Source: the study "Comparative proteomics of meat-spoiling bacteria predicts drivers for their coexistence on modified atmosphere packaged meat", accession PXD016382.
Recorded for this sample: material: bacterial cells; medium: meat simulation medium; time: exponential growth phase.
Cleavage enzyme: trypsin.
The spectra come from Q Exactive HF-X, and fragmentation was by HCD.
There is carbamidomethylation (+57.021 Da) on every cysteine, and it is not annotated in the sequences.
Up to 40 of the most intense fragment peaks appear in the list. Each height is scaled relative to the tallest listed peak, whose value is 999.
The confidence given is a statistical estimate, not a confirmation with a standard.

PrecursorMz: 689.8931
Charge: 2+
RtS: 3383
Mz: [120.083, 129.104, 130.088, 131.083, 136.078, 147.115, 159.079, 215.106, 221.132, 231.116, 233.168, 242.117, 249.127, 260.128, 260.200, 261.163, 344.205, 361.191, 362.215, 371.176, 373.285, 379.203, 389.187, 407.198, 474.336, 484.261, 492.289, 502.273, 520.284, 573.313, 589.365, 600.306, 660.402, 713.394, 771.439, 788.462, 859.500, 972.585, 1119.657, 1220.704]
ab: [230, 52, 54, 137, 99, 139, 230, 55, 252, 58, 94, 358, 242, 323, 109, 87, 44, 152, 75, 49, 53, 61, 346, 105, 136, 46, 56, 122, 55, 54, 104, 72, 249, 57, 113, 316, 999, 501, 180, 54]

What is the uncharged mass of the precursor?
Neutral mass = 2 × (m/z − 1.00728) = 1377.772 Da.

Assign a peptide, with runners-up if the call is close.
1) SATFLAQADTLLK | 0.99

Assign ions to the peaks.
| m/z | ion |
|---|---|
| 120.083 | immonium F |
| 129.104 | y1-H2O |
| 130.088 | y1-NH3 |
| 131.083 | a2 |
| 147.115 | y1 |
| 159.079 | b2 |
| 221.132 | internal-TF-CO |
| 231.116 | internal-TF-H2O |
| 233.168 | internal-FL-CO |
| 242.117 | b3-H2O |
| 249.127 | internal-TF |
| 260.128 | b3 |
| 260.200 | y2 |
| 261.163 | internal-FL |
| 362.215 | internal-TFL |
| 373.285 | y3 |
| 379.203 | a4 |
| 389.187 | b4-H2O |
| 407.198 | b4 |
| 474.336 | y4 |
| 492.289 | a5 |
| 502.273 | b5-H2O |
| 520.284 | b5 |
| 573.313 | b6-H2O |
| 589.365 | y5 |
| 660.402 | y6 |
| 771.439 | y7-NH3 |
| 788.462 | y7 |
| 859.500 | y8 |
| 972.585 | y9 |
| 1119.657 | y10 |
| 1220.704 | y11 |